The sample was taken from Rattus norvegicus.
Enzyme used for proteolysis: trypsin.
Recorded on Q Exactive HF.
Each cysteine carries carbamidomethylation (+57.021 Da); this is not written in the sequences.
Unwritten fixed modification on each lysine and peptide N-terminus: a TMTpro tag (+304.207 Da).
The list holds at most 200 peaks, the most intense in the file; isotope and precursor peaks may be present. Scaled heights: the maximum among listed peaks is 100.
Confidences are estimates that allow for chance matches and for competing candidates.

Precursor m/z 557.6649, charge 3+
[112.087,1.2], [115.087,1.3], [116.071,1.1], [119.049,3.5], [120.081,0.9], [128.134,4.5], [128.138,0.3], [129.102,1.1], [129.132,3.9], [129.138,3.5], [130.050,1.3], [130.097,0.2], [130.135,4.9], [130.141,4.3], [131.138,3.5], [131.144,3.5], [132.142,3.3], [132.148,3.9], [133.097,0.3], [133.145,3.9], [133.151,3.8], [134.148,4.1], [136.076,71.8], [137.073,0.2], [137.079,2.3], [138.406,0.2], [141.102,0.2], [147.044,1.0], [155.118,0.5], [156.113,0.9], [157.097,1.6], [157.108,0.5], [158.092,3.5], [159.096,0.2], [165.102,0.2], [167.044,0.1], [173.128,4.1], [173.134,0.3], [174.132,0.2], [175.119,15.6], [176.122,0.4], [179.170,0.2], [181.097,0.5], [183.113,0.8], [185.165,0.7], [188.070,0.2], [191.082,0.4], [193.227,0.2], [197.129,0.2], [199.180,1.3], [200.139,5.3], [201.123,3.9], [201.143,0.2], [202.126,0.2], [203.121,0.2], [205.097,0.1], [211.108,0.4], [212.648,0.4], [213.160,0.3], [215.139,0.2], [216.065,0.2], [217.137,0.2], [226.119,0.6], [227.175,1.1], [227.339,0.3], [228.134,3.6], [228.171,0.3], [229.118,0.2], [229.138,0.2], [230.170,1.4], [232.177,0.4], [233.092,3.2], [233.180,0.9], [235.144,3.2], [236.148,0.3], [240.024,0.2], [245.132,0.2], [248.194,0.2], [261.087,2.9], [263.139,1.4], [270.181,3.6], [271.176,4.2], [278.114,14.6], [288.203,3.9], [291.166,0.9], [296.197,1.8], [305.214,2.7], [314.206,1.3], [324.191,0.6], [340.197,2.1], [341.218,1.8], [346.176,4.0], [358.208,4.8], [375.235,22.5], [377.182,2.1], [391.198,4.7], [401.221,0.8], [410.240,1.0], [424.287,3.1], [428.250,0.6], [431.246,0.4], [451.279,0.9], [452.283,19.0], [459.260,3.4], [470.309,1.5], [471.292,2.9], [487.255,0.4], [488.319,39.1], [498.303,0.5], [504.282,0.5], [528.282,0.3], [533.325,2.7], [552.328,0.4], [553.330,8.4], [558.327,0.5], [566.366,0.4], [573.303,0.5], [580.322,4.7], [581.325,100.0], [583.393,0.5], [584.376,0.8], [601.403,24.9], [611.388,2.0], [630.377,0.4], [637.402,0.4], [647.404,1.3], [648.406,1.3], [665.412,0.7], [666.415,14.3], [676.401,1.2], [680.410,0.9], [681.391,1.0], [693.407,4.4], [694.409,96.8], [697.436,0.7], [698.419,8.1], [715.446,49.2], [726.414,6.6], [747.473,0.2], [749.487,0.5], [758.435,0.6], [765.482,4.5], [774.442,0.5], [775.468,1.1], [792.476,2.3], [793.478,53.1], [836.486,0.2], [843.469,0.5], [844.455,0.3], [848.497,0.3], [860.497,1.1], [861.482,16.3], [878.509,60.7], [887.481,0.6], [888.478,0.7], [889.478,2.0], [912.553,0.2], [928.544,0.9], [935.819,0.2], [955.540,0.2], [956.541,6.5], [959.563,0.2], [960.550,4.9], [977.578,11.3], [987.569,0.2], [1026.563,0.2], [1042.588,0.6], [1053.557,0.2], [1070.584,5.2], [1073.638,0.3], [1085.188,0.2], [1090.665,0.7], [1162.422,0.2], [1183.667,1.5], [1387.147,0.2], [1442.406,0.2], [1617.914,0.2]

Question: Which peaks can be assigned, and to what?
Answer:
- 175.119: y1 +R
- 288.203: y2 +L
- 375.235: y3 +S
- 488.319: y4 +L
- 601.403: y5 +L
- 715.446: y6 +N
- 878.509: y7 +Y
- 977.578: y8 +V
- 1090.665: y9 +I
- 452.283: b1 +F
- 581.325: b2 +E
- 694.409: b3 +I
- 793.478: b4 +V
- 956.541: b5 +Y
- 1070.584: b6 +N
- 1183.667: b7 +L
- 157.108: y1-H2O
- 158.092: y1-NH3
- 271.176: y2-NH3
- 358.208: y3-NH3
- 470.309: y4-H2O
- 471.292: y4-NH3
- 583.393: y5-H2O
- 584.376: y5-NH3
- 697.436: y6-H2O
- 698.419: y6-NH3
- 860.497: y7-H2O
- 861.482: y7-NH3
- 431.246: y7-NH3++
- 959.563: y8-H2O
- 960.550: y8-NH3
- 1073.638: y9-NH3
- 676.401: b3-H2O
- 775.468: b4-H2O
- 1053.557: b6-NH3
- 424.287: a1
- 553.330: a2
- 666.415: a3
- 765.482: a4
- 928.544: a5
- 1042.588: a6
- 173.128: LS-CO internal
- 183.113: LS-H2O internal
- 185.165: IV-CO internal
- 199.180: LL-CO internal
- 200.139: NL-CO internal
- 201.123: LS internal
- 213.160: IV internal
- 227.175: LL internal
- 228.134: NL internal
- 235.144: VY-CO internal
- 263.139: VY internal
- 278.114: YN internal
- 296.197: LLS-H2O internal
- 314.206: LLS internal
- 341.218: NLL internal
- 377.182: VYN internal
- 391.198: YNL internal
- 428.250: NLLS internal
- 504.282: YNLL internal
- 112.087: imm R-NH3
- 120.081: imm F
- 136.076: imm Y
- 305.214: tag ion
- 128.134: reporter
- 128.138: reporter
- 129.132: reporter
- 129.138: reporter
- 130.135: reporter
- 130.141: reporter
- 131.138: reporter
- 131.144: reporter
- 132.142: reporter
- 132.148: reporter
- 133.145: reporter
- 133.151: reporter
- 134.148: reporter
- 137.079: imm Y M+1
- 159.096: y1-NH3 M+1
- 174.132: LS-CO internal M+1
- 176.122: y1 M+1
- 201.143: NL-CO internal M+1
- 202.126: LS internal M+1
- 229.138: NL internal M+1
- 236.148: VY-CO internal M+1

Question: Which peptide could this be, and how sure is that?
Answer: FEIVYNLLSLR
Reliability: firm

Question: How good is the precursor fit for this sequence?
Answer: theoretical_mz=557.6649; error=+0.1 ppm.

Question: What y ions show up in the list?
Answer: y1, y2, y3, y4, y5, y6, y7, y8 and y9.

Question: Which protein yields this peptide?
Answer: NADH dehydrogenase [ubiquinone] iron-sulfur protein 3, mitochondrial (Ndufs3, D3ZG43), residues 207 to 217; number of other genes with the same peptide: 1.